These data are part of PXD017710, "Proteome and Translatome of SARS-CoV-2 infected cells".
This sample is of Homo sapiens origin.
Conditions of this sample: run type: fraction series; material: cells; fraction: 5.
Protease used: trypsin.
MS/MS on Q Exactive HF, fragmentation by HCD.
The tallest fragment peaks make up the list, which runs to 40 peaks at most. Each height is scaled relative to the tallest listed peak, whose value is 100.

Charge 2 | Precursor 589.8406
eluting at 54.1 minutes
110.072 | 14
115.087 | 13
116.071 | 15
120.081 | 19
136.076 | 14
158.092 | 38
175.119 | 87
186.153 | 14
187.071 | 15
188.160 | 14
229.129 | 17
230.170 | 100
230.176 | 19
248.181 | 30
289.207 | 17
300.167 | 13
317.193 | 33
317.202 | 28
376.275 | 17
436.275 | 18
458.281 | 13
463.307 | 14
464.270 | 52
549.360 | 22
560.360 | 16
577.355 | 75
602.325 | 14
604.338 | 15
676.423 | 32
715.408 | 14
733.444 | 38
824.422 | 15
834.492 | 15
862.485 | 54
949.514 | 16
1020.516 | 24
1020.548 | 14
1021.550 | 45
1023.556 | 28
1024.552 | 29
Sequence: [+229.1629]-SFLVGEAAR (firm)
Monoisotopic mass: 1177.6658 Da
Bonds covered: 7 of 8
Observed mass: 1177.667 Da
Order not shown by the fragments: none
Peak assignments: 175.119 [y_1], 317.193 [y_3], 602.325 [y_6], 715.408 [y_7], 317.202 [b_1], 464.270 [b_2], 577.355 [b_3], 676.423 [b_4], 733.444 [b_5], 862.485 [b_6], 158.092 [y_1-17], 229.129 [y_2-17], 300.167 [y_3-17], 289.207 [a_1], 436.275 [a_2], 549.360 [a_3], 834.492 [a_6], 187.071 [int GE], 120.081 [immonium F], 230.170 [whole tag]